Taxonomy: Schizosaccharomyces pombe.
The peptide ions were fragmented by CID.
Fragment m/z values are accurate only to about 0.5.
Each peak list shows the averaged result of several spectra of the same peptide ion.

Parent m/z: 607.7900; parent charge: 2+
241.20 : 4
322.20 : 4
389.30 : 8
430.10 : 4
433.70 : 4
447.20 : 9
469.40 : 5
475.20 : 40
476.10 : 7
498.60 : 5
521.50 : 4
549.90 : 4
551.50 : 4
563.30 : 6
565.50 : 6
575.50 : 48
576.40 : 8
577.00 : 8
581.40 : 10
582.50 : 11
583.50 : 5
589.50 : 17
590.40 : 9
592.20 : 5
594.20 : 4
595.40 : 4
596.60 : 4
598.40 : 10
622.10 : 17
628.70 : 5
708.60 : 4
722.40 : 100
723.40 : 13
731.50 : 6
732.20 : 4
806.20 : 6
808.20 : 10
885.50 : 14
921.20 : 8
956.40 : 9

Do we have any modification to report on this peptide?
Nope.

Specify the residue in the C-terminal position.
K = lysine.

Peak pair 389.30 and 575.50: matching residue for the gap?
A residue mass of 186.08, that of tryptophan (W), matches the observed gap of 186.20.

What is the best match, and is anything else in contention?
EEAYFWLEK (near certain)

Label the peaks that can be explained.
m/z 241.20: b2-H2O
m/z 389.30: y3
m/z 475.20: b4-H2O
m/z 476.10: b4-H2O 13C
m/z 575.50: y4
m/z 576.40: y4 13C
m/z 722.40: y5
m/z 723.40: y5 13C
m/z 885.50: y6
m/z 956.40: y7

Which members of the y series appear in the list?
y3, y4, y5, y6 and y7.

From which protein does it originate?
NuA4 acetyltransferase complex subunit Tra2 (tra2, Q10064), residues 1013 to 1021.

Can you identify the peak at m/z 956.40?
The peak at m/z 956.40 is the ion y7, which here means the last 7 residues (AYFWLEK), charge 1+.